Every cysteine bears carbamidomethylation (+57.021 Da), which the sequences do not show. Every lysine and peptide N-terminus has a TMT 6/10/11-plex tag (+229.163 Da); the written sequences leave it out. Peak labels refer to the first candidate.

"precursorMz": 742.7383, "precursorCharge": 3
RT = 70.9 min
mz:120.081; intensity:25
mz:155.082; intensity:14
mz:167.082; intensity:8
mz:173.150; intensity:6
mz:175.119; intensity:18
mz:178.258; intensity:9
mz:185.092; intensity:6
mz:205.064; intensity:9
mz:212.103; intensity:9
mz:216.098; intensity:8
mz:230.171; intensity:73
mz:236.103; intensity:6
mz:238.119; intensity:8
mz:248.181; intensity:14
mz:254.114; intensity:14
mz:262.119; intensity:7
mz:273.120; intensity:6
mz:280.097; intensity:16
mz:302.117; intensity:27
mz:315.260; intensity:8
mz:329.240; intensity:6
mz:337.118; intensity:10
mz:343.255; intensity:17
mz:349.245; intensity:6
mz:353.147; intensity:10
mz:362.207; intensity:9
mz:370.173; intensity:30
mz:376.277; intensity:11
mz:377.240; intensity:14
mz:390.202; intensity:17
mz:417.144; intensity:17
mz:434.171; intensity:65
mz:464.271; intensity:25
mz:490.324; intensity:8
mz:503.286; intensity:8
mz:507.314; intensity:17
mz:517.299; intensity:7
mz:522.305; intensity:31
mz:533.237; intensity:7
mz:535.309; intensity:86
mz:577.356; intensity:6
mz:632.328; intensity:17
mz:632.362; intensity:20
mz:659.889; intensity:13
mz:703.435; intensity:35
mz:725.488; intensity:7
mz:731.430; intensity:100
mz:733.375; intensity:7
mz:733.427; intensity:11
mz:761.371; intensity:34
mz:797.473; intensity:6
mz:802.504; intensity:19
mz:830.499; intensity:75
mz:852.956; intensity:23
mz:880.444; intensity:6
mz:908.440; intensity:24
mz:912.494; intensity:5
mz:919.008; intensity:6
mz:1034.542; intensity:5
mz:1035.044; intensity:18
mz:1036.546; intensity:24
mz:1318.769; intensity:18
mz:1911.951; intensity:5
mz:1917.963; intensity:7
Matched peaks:
y1 +R 175.12
y4 +FIS 522.31
y9 1318.77
y9^2+ 659.89
y10^2+ +F 733.43
y13^2+ +LEE 919.01
b1 +C 390.20
b2 +L 503.29
b3 +E 632.33
b4 +E 761.37
b5 +F 908.44
b10^2+ 852.96
a1 362.21
a4 733.38
a5 880.44
int PNLKD 797.47
imm F 120.08
tag ion 230.17
ID: CLEEFPNLKDFISR
Chance of being right: 0.99
Molecular formula: C95[13C]8H162N22[15N]2O28S
Calculated mass: 2225.1920 Da
Precursor error: +0.5 ppm
Bonds covered: 7 of 13
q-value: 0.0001
Precursor neutral mass: 2225.193 Da
Likely also present: FSAPVVPSSFNFGGPAPGM[+15.9949]N (3+, m/z 742.37): y2 280.10, y3 337.12, y4 434.17, b2 464.27, b3 535.31, b4 632.36, b5 731.43, b6 830.50

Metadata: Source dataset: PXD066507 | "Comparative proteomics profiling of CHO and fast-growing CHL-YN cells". The sample was obtained from Cricetulus griseus. Recorded for this sample: tmt channels: CHO-K1-IgG cells, CHL-YN-IgG cells, lung tissue (triplicates); fraction: 24. Protease for the digest: trypsin. Instrument: Orbitrap Fusion Lumos; fragmentation: HCD.